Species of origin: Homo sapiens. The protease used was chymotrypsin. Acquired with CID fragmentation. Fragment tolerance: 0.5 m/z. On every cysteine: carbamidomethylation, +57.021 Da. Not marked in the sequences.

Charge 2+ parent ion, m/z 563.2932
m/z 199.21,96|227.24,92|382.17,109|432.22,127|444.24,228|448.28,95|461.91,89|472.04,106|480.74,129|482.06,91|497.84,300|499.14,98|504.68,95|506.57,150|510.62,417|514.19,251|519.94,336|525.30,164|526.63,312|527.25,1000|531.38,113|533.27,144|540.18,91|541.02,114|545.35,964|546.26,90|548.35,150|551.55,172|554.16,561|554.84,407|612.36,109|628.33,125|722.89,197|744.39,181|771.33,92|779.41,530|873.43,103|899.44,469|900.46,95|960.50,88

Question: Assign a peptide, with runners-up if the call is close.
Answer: ILKEQSSSSF
P(correct): 99%

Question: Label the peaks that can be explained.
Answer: 199.21: a2, 227.24: b2, 514.19: y5, 554.16: parent-H2O²⁺, 612.36: b5, 771.33: y7, 873.43: b8, 899.44: y8, 900.46: y8 iso1, 960.50: b9

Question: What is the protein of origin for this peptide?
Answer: Keratin, type I cytoskeletal 16 (KRT16, P08779), residues 458 to 467.

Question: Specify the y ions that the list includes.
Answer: y5, y7 and y8.

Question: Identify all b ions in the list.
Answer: b2, b5, b8 and b9.